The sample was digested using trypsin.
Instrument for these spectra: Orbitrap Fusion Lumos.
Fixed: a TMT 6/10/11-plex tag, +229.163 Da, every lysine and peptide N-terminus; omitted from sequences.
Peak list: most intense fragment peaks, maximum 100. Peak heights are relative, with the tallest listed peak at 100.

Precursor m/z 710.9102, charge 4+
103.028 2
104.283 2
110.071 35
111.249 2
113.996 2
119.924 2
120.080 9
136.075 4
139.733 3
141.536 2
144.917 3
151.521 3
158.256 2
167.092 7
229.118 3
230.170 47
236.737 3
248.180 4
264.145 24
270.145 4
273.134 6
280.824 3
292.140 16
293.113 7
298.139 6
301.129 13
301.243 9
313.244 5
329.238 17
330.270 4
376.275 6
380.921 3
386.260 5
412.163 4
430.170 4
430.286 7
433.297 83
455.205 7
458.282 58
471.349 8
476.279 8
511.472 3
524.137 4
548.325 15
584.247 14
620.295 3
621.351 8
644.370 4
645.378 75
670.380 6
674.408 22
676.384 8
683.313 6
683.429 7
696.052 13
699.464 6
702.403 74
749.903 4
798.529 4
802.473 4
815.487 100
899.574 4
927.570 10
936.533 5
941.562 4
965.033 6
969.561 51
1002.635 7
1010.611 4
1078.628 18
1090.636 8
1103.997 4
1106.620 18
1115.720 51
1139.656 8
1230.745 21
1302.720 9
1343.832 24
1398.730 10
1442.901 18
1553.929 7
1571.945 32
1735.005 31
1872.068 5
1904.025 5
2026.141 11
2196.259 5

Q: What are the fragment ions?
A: 376.275 (y1 +K), 433.297 (y2 +G), 548.325 (y3 +N(deam)), 645.378 (y4 +P), 1002.635 (y5 +K), 1115.720 (y6 +L), 1230.745 (y7 +D), 1343.832 (y8 +L), 1442.901 (y9 +V), 1571.945 (y10 +E), 1735.005 (y11 +Y), 1872.068 (y12 +H), 936.533 (y12++), 2026.141 (y14 +PG), 329.238 (b1 +V), 458.282 (b2 +E), 702.403 (b4 +PF), 815.487 (b5 +L), 969.561 (b7 +PG), 1106.620 (b8 +H), 1398.730 (b10 +YE), 2196.259 (b15), 1553.929 (y10-H2O), 301.243 (a1), 430.286 (a2), 674.408 (a4), 941.562 (a7), 1078.628 (a8), 229.118 (EV internal), 273.134 (HY-CO internal), 292.140 (PGH internal), 293.113 (YE internal), 301.129 (HY internal), 412.163 (HYE-H2O internal), 430.170 (HYE internal), 455.205 (PGHY internal), 471.349 (LK internal), 584.247 (PGHYE internal), 683.313 (PGHYEV internal), 683.429 (DLKP internal), 699.464 (LDLK internal), 110.071 (imm(H)), 120.080 (imm(F)), 136.075 (imm(Y)), 230.170 (cleaved tag)

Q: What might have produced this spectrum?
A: VEPFLPGHYEVLDLKPN(deam)GK
How sure: near certain

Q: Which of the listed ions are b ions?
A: b1, b2, b4, b5, b7, b8, b10 and b15.

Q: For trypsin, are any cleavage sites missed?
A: The peptide contains none.

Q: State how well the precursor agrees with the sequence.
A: The calculated m/z is 710.9096, so the error is +0.9 ppm.

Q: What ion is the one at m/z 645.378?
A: At m/z 645.378 the ion is y4, which denotes the last 4 residues (PNGK), charge 1+.